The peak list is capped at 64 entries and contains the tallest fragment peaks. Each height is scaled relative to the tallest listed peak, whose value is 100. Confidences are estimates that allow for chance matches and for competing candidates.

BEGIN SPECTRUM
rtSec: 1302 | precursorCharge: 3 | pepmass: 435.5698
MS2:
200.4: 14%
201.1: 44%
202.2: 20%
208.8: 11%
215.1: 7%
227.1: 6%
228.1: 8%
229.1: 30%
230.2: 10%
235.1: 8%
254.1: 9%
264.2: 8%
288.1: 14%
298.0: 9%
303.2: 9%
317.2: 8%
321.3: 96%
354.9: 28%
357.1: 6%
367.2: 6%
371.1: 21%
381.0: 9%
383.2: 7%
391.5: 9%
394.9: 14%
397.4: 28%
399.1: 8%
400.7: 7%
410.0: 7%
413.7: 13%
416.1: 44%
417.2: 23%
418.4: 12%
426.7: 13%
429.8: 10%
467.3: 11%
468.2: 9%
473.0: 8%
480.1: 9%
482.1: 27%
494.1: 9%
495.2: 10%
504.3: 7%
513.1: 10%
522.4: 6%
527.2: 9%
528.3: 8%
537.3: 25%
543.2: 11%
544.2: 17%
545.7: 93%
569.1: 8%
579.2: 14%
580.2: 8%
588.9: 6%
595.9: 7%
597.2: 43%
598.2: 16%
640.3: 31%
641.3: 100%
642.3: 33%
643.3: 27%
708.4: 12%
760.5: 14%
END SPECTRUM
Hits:
1. DVRPEYEIRK - 0.99
Formula: C57H93N17O18
Monoisotopic mass: 1303.6884 Da
Precursor mass error: -0.7 ppm
Bonds covered: 5 of 9
Neutral mass: 1303.688 Da
Stretches of unproven order: D1-V2, P4-E5, Y6-E7, R9-K10
Peaks accounted for: 303.2 = y2; 416.1 = y3; 708.4 = y5; 354.9 = y5²⁺; 545.7 = y8²⁺; 215.1 = b2; 371.1 = b3; 597.2 = b5; 429.8 = precursor-H2O³⁺; 598.2 = b5 isotope

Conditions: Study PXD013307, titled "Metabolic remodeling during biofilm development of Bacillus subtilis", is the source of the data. The origin of the sample is Bacillus subtilis subsp. subtilis NCIB 3610 = ATCC 6051 = DSM 10. The digesting enzyme was trypsin. The technique used to fragment the peptides was HCD. Fragment masses are of low resolution, good to about 0.5 m/z.